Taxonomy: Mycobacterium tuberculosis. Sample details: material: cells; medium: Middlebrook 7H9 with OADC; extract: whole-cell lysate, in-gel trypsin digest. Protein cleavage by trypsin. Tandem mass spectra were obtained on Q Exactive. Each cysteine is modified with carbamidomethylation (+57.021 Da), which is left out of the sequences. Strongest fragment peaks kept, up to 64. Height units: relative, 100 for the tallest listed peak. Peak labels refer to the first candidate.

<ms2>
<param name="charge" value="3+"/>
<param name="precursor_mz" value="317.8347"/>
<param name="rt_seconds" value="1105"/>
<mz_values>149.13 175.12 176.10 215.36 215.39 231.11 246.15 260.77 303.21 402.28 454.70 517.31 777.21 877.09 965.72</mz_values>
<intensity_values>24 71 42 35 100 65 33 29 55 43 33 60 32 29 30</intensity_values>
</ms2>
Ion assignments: 175.12 = y1 +R; 303.21 = y2 +K; 402.28 = y3 +V; 517.31 = y4 +D
What it could be:
1. EFSADVKR (firm, 99%)
Mods: none
Formula: C41H66N12O14
Explained intensity: 34%
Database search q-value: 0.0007